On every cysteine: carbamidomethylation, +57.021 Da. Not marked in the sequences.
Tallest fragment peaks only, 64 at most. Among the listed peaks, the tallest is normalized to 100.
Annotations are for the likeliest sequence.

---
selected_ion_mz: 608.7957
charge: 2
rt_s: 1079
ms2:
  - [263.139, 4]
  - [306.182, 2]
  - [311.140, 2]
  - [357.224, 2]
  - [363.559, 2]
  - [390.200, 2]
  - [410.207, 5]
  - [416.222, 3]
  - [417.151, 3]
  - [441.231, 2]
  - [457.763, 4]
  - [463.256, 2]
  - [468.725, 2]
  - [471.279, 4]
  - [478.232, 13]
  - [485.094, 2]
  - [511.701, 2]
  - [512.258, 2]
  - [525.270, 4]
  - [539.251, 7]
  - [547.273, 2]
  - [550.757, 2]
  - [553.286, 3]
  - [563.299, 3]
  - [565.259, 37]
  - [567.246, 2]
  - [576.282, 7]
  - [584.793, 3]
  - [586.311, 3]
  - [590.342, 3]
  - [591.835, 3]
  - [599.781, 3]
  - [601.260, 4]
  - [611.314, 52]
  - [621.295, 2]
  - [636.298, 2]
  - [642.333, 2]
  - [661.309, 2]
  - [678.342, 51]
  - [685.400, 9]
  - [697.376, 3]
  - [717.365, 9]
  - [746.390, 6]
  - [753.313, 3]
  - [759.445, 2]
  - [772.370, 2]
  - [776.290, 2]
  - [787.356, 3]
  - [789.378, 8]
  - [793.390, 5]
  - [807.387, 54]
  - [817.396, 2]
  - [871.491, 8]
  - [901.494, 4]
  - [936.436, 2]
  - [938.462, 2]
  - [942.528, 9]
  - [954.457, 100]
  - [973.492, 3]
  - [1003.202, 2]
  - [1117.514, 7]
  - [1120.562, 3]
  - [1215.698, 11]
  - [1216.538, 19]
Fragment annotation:
263.139  b2
311.140  YF internal
390.200  FEI internal
410.207  b3
468.725  y8-H2O^2
478.232  y4
539.251  b4
565.259  y5
661.309  y6-NH3
678.342  y6
789.378  y7-H2O
807.387  y7
936.436  y8-H2O
954.457  y8
1117.514  y9
Putative IDs:
1. VYFEISESSR, 99%
Formula: C54H81N13O19
Monoisotopic mass: 1215.5772 Da
Precursor error: -0.3 ppm
Bonds covered: 6 of 9
Neutral mass: 1215.577 Da

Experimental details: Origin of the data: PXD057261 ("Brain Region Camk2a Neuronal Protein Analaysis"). The sample analysed here came from Mus musculus. Experimental condition: extract: BONCAT-labelled protein enrichment (DBCO beads). The digesting enzyme was trypsin. Recorded on timsTOF Pro.